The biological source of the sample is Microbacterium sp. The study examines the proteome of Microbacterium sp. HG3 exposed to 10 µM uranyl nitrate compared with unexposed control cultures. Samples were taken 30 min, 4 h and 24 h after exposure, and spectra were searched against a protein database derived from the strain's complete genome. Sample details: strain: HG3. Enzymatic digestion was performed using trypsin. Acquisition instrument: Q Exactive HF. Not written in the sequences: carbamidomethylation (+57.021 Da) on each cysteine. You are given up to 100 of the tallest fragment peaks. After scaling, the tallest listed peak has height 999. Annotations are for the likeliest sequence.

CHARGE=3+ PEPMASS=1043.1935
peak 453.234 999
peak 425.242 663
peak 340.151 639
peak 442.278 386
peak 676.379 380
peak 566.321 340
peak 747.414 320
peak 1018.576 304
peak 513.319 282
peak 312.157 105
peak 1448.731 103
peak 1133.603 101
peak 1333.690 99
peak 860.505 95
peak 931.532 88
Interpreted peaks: 453.234 -> b4+; 425.242 -> a4+; 340.151 -> b3+; 442.278 -> y4+; 676.379 -> y6+; 566.321 -> b5+; 747.414 -> y7+; 1018.576 -> y10+; 513.319 -> y5+; 312.157 -> a3+; 1448.731 -> y14+; 1133.603 -> y11+; 1333.690 -> y13+; 860.505 -> y8+; 931.532 -> y9+
Best hit: (pyro)-QEVILSGPGESLTFTHDTVDSALAYAPGIR (0.90)
Chemical formula: C139H215N35O47
Calculated mass: 3126.5510 Da
Precursor mass error: +2.5 ppm
Bonds covered: 13 of 29
Observed mass: 3126.559 Da